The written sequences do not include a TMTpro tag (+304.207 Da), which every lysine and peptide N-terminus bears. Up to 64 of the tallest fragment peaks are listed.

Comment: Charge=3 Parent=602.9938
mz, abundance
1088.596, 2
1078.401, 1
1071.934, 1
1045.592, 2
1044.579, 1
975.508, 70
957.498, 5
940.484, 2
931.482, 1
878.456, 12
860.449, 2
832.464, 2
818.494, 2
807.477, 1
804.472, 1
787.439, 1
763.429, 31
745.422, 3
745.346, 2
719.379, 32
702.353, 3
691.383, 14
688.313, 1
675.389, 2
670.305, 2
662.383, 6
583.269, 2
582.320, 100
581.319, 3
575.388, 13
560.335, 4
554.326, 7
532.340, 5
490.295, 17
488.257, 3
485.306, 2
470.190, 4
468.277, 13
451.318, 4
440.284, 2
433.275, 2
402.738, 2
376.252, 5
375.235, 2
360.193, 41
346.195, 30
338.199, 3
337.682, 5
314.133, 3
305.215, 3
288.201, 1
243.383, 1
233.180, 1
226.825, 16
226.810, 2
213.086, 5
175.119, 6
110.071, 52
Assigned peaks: 175.119 (y1 +R), 288.201 (y2 +I), 375.235 (y3 +S), 662.383 (y6 +SSL), 763.429 (y7 +T), 878.456 (y8 +D), 975.508 (y9 +P), 488.257 (y9(2+)), 1088.596 (y10 +I), 468.277 (b1 +Y), 582.320 (b2 +N), 719.379 (b3 +H), 360.193 (b3(2+)), 832.464 (b4 +I), 745.422 (y7-18), 860.449 (y8-18), 957.498 (y9-18), 702.353 (b3-17), 440.284 (a1), 554.326 (a2), 691.383 (a3), 804.472 (a4), 213.086 (PD internal), 314.133 (PDT internal), 110.071 (imm. H), 305.215 (intact tag)
ID: YNHIPDTSSLSIR (prob. 0.99)
PTMs: only the fixed ones
Chemical formula: C73[13C]7H128N20[15N]2O25
Monoisotopic mass: 1805.9597 Da
Error: -0.0 ppm
Bond coverage: 10 of 12
Neutral mass: 1805.960 Da

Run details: The digest was prepared with trypsin. Instrument = Orbitrap Fusion Lumos.